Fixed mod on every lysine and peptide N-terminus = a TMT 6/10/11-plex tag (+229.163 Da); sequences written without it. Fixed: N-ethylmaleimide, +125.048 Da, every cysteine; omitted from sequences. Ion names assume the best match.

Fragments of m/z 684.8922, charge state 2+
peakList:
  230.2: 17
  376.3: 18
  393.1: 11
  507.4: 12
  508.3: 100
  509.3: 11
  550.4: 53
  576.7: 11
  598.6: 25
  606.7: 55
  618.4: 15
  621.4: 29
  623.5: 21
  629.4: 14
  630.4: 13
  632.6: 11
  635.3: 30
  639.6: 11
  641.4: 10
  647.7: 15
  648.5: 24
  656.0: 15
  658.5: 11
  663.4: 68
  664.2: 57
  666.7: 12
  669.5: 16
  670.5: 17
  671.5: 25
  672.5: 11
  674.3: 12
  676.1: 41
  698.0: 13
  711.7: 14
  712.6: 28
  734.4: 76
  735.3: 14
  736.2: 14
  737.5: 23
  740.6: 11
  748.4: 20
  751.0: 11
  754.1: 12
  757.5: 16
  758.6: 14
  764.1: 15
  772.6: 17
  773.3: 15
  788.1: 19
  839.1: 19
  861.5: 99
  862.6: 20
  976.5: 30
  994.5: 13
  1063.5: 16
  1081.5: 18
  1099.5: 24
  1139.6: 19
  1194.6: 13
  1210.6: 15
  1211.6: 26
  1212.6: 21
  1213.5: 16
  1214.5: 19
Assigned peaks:
635.3	y(5)
748.4	y(6) +L
861.5	y(7) +I
976.5	y(8) +D
393.1	b(1) +Y
508.3	b(2) +D
621.4	b(3) +I
734.4	b(4) +L
994.5	b(6) +PY
1081.5	b(7) +S
1194.6	b(8) +I
1063.5	b(7)-H2O
676.1	parent-H2O²⁺
509.3	b(2) 13C
735.3	b(4) 13C
862.6	y(7) 13C
Likeliest peptide: YDILPYSIR - 99%
Mods: only the fixed ones
Molecular formula: C62[13C]4H102N13[15N]O17
Precursor error: +3.4 ppm
Backbone bonds with an ion: 7 of 8
Protein: Iron-responsive element-binding protein 2 (Ireb2, Q811J3)
Protein positions: 36-44
Measured neutral mass: 1367.770 Da
Order not fixed by the main ion series: P5-Y6

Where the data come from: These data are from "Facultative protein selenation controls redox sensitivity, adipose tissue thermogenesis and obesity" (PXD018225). Sample origin: Mus musculus. Proteins were proteolysed with trypsin. Data were collected with CID fragmentation on LTQ Orbitrap Velos. Expect fragment mass errors of up to 0.5 m/z.